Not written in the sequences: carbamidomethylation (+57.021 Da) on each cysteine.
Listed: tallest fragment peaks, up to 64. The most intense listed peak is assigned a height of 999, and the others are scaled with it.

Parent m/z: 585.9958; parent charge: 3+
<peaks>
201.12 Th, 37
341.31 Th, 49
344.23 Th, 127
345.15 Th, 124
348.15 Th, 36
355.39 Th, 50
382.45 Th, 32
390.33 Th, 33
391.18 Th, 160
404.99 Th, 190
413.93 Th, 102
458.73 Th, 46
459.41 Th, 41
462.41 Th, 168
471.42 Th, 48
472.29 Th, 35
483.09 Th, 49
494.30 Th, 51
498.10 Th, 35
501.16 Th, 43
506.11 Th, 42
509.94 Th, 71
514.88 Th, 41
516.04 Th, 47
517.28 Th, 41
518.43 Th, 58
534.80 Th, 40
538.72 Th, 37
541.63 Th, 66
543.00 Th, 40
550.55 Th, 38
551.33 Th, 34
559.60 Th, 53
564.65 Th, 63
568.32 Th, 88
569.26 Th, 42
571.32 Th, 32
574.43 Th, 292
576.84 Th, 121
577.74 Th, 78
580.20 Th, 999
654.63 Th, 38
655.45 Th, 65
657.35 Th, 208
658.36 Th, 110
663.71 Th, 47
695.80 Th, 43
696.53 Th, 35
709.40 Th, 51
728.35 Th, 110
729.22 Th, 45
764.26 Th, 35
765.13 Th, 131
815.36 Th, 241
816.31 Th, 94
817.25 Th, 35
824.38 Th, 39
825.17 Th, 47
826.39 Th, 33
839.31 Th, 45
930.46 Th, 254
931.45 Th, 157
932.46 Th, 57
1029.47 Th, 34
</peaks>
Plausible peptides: {"EVHK(+6)QVVDSAYEVIK(+6)": "secure, 99%"}
PTMs: a heavy SILAC label on K4 and a heavy SILAC label on K15; Molecular formula: C66[13C]12H126N20O25; Calculated mass: 1754.9606 Da; Matched intensity: 51%; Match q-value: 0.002; From protein: L-lactate dehydrogenase A chain (Ldha, P06151); Residues: 229-243
Marked peaks:
494.30,y4
657.35,y5
728.35,y6
815.36,y7
930.46,y8
1029.47,y9
413.93,b7 2+
471.42,b8 2+
514.88,b9 2+
709.40,b6-H2O
404.99,b7-H2O 2+
462.41,b8-H2O 2+
201.12,a2
580.20,prec-H2O 3+
658.36,y5 M+1
729.22,y6 M+1
816.31,y7 M+1
931.45,y8 M+1

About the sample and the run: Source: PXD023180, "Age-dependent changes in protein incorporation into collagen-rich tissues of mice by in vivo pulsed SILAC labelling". This sample is of Mus musculus origin. Sample details: treatment: pulsed SILAC heavy lysine diet. Digestion enzyme: trypsin. Acquired with CID fragmentation. Fragments were measured at unit resolution, so match them within 0.5 m/z.